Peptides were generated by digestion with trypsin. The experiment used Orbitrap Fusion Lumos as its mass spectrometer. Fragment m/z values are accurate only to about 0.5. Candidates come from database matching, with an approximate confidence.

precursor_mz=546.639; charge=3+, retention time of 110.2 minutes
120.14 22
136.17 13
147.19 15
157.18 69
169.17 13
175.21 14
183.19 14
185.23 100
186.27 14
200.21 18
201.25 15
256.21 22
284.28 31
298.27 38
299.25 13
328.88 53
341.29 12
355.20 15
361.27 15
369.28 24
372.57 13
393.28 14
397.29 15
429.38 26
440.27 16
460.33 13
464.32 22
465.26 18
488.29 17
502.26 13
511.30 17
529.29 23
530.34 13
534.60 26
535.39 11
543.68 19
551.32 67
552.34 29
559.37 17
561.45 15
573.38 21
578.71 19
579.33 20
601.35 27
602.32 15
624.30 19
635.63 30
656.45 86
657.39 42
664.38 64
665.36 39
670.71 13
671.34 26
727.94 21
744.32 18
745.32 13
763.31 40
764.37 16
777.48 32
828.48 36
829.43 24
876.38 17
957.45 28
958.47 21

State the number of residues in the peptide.
The peptide has 15 residues.

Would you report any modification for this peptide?
Negative.

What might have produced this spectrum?
DPLNALMNIPAILSR (confidence 99%)

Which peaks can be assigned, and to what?
a2 (185.23), y6 (656.45), y1-H2O (157.18), y6++ (328.88), y6 M+1 (657.39), a3 (298.27), b6 (624.30), b5 (511.30), y5 (559.37), y4 (488.29), b4 (440.27), y1 (175.21)

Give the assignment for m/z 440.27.
m/z 440.27 is due to b4, that is, the first 4 residues (DPLN), charge 1+.

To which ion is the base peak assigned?
m/z 185.23 = a2; the first 2 residues (DP), charge 1+, minus CO.